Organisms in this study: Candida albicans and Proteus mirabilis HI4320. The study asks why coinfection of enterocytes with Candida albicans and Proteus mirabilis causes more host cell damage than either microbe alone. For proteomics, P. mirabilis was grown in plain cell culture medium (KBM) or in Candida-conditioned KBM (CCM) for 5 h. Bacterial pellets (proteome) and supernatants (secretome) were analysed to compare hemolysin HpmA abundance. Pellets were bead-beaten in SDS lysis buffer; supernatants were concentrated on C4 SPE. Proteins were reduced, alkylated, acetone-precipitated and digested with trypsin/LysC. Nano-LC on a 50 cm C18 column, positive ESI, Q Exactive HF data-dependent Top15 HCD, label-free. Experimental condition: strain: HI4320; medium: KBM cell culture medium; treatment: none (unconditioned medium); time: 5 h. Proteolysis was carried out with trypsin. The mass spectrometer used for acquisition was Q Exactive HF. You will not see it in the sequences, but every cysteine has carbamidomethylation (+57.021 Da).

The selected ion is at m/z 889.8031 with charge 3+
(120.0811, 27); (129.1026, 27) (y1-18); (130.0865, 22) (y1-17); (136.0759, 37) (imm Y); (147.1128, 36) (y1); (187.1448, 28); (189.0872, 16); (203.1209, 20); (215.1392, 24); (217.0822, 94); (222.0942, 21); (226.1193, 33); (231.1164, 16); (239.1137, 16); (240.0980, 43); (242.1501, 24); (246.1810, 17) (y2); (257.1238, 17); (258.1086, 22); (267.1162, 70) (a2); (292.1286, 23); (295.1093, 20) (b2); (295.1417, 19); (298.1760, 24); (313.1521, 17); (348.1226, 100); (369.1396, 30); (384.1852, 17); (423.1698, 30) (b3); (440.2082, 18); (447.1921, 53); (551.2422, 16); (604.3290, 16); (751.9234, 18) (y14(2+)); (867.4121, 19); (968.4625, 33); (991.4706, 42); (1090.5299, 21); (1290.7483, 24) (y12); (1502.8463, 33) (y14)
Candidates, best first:
1. MYQQEVTITAPN(deam)GLHTRPAAQLVK - 0.70